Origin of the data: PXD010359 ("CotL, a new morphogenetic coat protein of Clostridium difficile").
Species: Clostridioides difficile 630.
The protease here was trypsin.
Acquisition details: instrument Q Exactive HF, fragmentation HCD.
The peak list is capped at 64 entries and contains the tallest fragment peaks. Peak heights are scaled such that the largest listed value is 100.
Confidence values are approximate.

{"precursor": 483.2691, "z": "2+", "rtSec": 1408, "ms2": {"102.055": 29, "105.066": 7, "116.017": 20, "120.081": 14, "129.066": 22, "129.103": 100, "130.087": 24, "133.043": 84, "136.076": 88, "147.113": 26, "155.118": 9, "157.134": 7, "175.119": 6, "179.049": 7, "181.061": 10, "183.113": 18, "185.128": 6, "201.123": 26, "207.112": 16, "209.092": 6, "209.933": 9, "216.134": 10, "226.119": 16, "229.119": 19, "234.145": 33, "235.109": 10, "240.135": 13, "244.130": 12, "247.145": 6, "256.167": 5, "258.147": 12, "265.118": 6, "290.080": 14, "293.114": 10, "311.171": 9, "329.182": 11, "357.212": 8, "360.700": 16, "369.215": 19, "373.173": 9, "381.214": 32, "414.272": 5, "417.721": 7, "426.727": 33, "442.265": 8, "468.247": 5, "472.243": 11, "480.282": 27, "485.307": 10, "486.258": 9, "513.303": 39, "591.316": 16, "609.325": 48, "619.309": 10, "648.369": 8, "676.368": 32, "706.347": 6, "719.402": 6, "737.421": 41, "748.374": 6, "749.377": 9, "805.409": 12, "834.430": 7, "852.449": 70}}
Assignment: IDKEVFSK 0.99
Monoisotopic mass: 964.5229 Da
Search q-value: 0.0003
Source protein: L-cystine uptake protein TcyP (CD630_25410, Q182M8)
Residues: 451-458
Observed mass: 964.524 Da
Marked peaks:
imm(E)	102.055
imm(F)	120.081
y1-H2O	129.103
y1-NH3	130.087
y1	147.113
a2	201.123
int(FS-CO)	207.112
y2-H2O	216.134
b2	229.119
y2	234.145
int(FS)	235.109
int(KE-H2O)	240.135
int(DK)	244.130
int(VF)	247.145
int(KE)	258.147
b3	357.212
y6-NH3(2+)	360.700
y6(2+)	369.215
int(DKE)	373.173
y3	381.214
y7-H2O(2+)	417.721
y7(2+)	426.727
b4-H2O	468.247
int(DKEV)	472.243
y4	480.282
b4	486.258
y5-H2O	591.316
y5	609.325
y6	737.421
y7-H2O	834.430
y7	852.449